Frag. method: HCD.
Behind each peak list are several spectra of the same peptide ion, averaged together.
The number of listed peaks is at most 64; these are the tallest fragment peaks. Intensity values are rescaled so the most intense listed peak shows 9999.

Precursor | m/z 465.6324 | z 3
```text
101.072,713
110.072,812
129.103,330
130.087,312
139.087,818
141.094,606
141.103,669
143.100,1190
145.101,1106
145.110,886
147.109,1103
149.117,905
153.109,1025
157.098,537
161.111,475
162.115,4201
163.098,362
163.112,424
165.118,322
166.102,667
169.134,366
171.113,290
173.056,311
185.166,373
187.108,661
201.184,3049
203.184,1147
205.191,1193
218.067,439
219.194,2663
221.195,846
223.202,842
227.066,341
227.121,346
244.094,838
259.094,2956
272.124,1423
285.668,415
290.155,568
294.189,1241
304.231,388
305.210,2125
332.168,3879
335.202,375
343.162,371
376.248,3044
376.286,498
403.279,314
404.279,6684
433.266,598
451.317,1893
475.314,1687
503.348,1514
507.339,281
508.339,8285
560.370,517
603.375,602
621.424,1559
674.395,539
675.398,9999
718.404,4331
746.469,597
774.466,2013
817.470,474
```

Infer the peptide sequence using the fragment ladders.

Precursor: m/z 465.6324; charge: 3+; neutral mass: 1393.875 Da.

Starting from water plus a proton (19.018), the y series reads from the C-terminus:
y1 451.317: +432.299 = K(+304.21)
y2 508.339: +57.022 = G
y3 621.424: +113.085 = L/I
From the final y ion to the full peptide (MH+): 773.46 = a gap (residues unknown)

With a proton (1.007) as the starting point, the b ladder from the N-terminus reads:
b1 404.279: +403.272 = V with the terminal +304.21
b2 503.348: +99.069 = V
b3 560.370: +57.022 = G
b4 675.398: +115.028 = D
b5 774.466: +99.068 = V
Subtracting water and the last b ion from MH+: 602.41 = a gap (residues unknown)

(+304.21)-VVGDVIGK(+304.21), calculated mass 1393.875 Da, is the peptide that was matched. The ladders do not distinguish L from I.

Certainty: 0.99
Assigned peaks:
mz,ion
451.32,y1
508.34,y2
621.42,y3
404.28,b1
503.35,b2
560.37,b3
675.40,b4
774.47,b5
376.29,a1
746.47,a5
272.12,internal-VGD
305.21,tag ion